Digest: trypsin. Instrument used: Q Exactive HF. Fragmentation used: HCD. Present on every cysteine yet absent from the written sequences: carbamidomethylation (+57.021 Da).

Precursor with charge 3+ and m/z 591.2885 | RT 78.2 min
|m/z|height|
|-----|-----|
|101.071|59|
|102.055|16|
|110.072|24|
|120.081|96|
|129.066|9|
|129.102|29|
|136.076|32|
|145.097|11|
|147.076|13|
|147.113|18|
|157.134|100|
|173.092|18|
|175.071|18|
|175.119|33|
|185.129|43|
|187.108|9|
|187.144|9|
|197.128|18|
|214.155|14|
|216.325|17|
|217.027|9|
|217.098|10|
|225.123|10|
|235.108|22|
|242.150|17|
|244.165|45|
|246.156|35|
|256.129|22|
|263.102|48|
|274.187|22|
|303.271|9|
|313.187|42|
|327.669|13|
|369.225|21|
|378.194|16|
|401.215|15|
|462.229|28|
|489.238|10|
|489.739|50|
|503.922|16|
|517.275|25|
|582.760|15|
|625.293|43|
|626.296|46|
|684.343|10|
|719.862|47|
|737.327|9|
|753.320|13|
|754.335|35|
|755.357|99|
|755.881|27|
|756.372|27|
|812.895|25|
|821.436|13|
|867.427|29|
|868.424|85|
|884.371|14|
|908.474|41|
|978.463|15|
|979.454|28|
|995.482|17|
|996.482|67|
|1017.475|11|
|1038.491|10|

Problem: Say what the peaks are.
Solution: {"102.06": "Imm-E", "110.07": "Imm-H", "120.08": "Imm-F", "175.12": "y1", "235.11": "a2", "263.10": "b2", "274.19": "y2", "327.67": "y5^2+", "378.19": "y6^2+", "503.92": "y13^3+", "517.28": "y4", "684.34": "internal-PFRPAD", "719.86": "y12^2+", "812.90": "y14^2+", "1017.48": "b9", "1038.49": "y9"}

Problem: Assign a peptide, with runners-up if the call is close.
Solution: FDAPFRPADTHNEVR, probability 99%